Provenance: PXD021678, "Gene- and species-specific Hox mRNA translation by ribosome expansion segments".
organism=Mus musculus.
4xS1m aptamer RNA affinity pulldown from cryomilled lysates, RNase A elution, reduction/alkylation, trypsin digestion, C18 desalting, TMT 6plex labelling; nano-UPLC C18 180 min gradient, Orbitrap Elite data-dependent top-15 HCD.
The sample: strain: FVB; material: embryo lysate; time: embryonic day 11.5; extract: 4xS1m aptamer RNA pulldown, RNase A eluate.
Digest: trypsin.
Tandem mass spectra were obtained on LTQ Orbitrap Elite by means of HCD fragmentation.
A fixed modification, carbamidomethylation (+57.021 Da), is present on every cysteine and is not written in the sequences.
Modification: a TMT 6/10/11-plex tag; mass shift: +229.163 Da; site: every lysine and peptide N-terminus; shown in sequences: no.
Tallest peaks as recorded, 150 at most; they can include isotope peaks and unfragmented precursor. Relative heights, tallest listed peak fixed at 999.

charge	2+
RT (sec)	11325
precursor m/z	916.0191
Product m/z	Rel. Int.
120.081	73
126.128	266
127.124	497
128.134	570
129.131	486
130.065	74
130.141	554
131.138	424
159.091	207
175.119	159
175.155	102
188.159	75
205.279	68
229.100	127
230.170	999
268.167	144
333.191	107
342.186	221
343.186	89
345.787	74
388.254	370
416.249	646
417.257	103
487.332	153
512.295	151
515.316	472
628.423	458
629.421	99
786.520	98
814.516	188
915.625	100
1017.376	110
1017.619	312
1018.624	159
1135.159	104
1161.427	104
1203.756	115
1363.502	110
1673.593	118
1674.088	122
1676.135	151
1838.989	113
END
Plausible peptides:
1) WVLWPMLFPVASR, probability 90%
Molecular formula: C88[13C]4H136N19[15N]O17S
Calculated monoisotopic mass: 1830.0218 Da
Mass error: +1.0 ppm
Explained intensity: 69%
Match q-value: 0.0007
From protein: Putative helicase MOV-10 (Mov10, P23249)
Protein positions: 468-480
Taxon: Mus musculus
Measured neutral mass: 1830.024 Da
Order not fixed by the main ion series: L3-V10, A11-S12
Fragment ions:
ion	m/z
immonium F	120.081
tag reporter	126.128
tag reporter	127.124
tag reporter	128.134
tag reporter	129.131
tag reporter	130.141
tag reporter	131.138
immonium W	159.091
y1	175.119
internal-PM	229.100
intact tag	230.170
internal-PVA	268.167
y3	333.191
internal-PML	342.186
internal-PML iso1	343.186
a1	388.254
b1	416.249
b1 iso1	417.257
a2	487.332
b2	515.316